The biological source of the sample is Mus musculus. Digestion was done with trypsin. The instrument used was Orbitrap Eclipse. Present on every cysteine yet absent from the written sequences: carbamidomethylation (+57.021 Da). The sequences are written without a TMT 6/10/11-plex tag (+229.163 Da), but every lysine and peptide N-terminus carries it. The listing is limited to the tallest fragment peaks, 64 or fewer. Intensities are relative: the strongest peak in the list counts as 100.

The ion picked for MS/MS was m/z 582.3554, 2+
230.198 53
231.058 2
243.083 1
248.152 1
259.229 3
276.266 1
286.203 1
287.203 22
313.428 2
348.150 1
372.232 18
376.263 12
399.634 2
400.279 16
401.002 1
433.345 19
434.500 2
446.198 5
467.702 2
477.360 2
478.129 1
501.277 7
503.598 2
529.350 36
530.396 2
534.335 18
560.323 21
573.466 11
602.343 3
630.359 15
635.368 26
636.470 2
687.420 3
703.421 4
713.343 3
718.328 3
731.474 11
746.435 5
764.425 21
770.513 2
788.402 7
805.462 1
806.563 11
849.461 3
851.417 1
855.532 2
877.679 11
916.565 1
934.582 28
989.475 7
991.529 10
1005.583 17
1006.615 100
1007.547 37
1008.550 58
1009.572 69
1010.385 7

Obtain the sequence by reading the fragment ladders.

The precursor sits at m/z 582.3554 with charge 2+, so the neutral mass is 1162.696 Da.

y ladder as read from the C-terminus, with water plus a proton (19.018) as the base:
y1 376.263: +357.245 = K(+229.16)
y3 534.335: +158.072 = a mass that would fit A + S, or G + T
y4 635.368: +101.033 = T
y5 764.425: +129.057 = E
The gap from the last y ion to the whole peptide (MH+) is 399.28, which corresponds to a mass that would fit A + V, or G + L/I, after taking off the terminal +229.16

b fragments, read from the N-terminus, starting with one proton (1.007):
b1 287.203: +286.196 = G with the terminal +229.16
b2 400.279: +113.076 = L/I
b4 630.359: +230.080 = a mass that would fit E + T
What is left from the last b ion to MH+ less water: 515.33 = residues left unassigned

From these steps alone: GLET{158.072}K. Each L may be isoleucine.

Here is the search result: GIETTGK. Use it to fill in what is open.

158.072 = TG (calculated 158.069)
Its calculated mass is 1162.696 Da, and the precursor gives 1162.696.

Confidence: good
Fragment ions:
m/z 287.203: b(1)
m/z 376.263: y(1)
m/z 400.279: b(2)
m/z 534.335: y(3)
m/z 630.359: b(4)
m/z 635.368: y(4)
m/z 746.435: y(5)-H2O
m/z 764.425: y(5)
m/z 788.402: b(6)